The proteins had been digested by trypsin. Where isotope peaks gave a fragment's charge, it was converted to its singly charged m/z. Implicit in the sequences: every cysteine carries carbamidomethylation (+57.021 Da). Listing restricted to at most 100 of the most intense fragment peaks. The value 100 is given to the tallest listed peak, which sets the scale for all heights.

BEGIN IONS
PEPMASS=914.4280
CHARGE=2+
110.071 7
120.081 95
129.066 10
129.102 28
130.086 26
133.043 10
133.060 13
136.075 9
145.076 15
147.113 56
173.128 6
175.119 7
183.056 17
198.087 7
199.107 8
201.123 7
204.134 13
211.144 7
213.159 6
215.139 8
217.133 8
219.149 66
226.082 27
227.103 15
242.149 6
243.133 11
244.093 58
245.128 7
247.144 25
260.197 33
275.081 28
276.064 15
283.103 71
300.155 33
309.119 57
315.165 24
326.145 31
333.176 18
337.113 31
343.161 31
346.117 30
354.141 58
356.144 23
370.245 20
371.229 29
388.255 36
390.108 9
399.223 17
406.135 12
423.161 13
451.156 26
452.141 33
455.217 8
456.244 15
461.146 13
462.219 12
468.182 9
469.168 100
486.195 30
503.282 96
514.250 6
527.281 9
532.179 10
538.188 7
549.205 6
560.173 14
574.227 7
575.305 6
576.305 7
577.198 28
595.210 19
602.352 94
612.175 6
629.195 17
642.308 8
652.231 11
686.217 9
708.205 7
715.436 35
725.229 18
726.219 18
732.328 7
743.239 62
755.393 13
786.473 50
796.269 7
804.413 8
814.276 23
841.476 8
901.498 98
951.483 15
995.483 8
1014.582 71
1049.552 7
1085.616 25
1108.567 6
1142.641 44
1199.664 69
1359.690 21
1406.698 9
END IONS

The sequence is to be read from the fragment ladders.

The precursor ion at m/z 914.4280 carries charge 2+, so its neutral mass is 1826.841 Da.

y ladder from the C-terminus, baseline water + proton = 19.018:
y1 147.113: +128.095 = K
y2 260.197: +113.084 = L/I
y3 388.255: +128.058 = Q
y4 503.282: +115.027 = D
y5 602.352: +99.070 = V
y6 715.436: +113.084 = L/I
y7 786.473: +71.037 = A
y8 901.498: +115.025 = D
y9 1014.582: +113.084 = L/I
y10 1085.616: +71.034 = A
y11 1142.641: +57.025 = G
y12 1199.664: +57.023 = G
y13 1359.690: +160.026 = C(+57.02)
Beyond the last y ion, up to the whole peptide (MH+): 468.16 = residues not identified by this step

Reading from the N-terminal end, the b series starts at a proton (1.007):
b ion 226.082: +225.075 = residues not identified by this step
b ion 283.103: +57.021 = G
b ion 354.141: +71.038 = A
b ion 469.168: +115.027 = D
b ion 629.195: +160.027 = C(+57.02)
b ion 686.217: +57.022 = G
b ion 743.239: +57.022 = G
b ion 814.276: +71.037 = A

Result: <225.075>GADCGGALDALVDQLK, incomplete where a mass is shown. L is written for L/I.

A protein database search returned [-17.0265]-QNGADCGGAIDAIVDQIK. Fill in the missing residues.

[-17.0265]-QN accounts for the 225.075 gap (calc. 225.075).
The whole peptide comes to 1826.847 Da, against 1826.841 measured.

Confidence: almost certain, 99%
Annotated peaks:
- 469.17: b5
- 901.50: y8
- 503.28: y4
- 602.35: y5
- 283.10: b3
- 1014.58: y9
- 1199.66: y12
- 743.24: b8
- 244.09: int. DQ
- 354.14: b4
- 147.11: y1
- 786.47: y7
- 1142.64: y11
- 388.26: y3
- 715.44: y6
- 260.20: y2
- 300.16: int. AID
- 452.14: b5-NH3
- 337.11: b4-NH3
- 343.16: int. VDQ
- 326.15: a4
- 346.12: int. CGGA
- 371.23: y3-NH3
- 275.08: int. CGG
- 129.10: y1-H2O
- 226.08: b2
- 451.16: b5-H2O
- 130.09: y1-NH3
- 1085.62: y10
- 814.28: b9
- 1359.69: y13
- 370.25: y3-H2O
- 726.22: b8-NH3
- 725.23: b8-H2O
- 399.22: int. DAIV
- 629.20: b6
- 456.24: int. IVDQ
- 276.06: int. DC
- 133.04: Imm-C(cam)
- 129.07: int. GA
- 390.11: int. DCGG
- 686.22: b7
- 796.27: b9-H2O
- 198.09: a2
- 612.18: b6-NH3
- 213.16: int. IV
- 242.15: int. QI